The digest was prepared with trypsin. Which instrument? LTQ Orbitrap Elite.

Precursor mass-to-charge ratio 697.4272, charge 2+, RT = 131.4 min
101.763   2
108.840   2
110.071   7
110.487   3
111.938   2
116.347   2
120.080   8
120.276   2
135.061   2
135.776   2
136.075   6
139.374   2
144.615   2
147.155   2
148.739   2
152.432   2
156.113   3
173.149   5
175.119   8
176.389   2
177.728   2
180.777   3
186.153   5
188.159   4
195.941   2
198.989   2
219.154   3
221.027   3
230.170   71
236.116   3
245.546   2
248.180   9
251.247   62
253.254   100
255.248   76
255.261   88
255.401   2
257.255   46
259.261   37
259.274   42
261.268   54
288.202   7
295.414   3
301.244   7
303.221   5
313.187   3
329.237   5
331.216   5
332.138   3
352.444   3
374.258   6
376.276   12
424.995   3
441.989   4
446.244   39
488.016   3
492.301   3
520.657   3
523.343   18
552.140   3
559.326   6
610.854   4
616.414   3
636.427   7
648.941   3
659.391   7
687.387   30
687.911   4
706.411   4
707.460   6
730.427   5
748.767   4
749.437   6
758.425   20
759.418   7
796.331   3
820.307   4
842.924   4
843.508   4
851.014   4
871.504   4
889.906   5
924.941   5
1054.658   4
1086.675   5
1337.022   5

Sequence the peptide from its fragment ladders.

Precursor m/z 697.4272, charge 2+, neutral mass 1392.840 Da.

For the y series, read from the C-terminus and start from water plus a proton (19.018):
y1 376.276: +357.258 = K(+229.16)
y2 523.343: +147.067 = F
y3 636.427: +113.084 = L/I
y4 707.460: +71.033 = A
From the final y ion to the full peptide (MH+): 686.39 = an unread stretch

b ladder from the N-terminus, baseline proton = 1.007:
b1 331.216: +330.209 = T with the terminal +229.16
b2 446.244: +115.028 = D
b3 559.326: +113.082 = L/I
b4 687.387: +128.061 = Q
b5 758.425: +71.038 = A
b6 871.504: +113.079 = L/I
MH+ - H2O - last b ion: 504.33 = tentatively F + K(+229.16), order unknown

Spectrum assigned to (tmt)-TDIQAIFK(tmt) (calc. 1392.838 Da). These steps cannot tell L from I.

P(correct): 0.99
Peak labels: 376.276 y1; 523.343 y2; 636.427 y3; 707.460 y4; 331.216 b1; 446.244 b2; 559.326 b3; 687.387 b4; 758.425 b5; 871.504 b6; 303.221 a1; 659.391 a4; 730.427 a5; 843.508 a6; 120.080 imm(F); 230.170 cleaved tag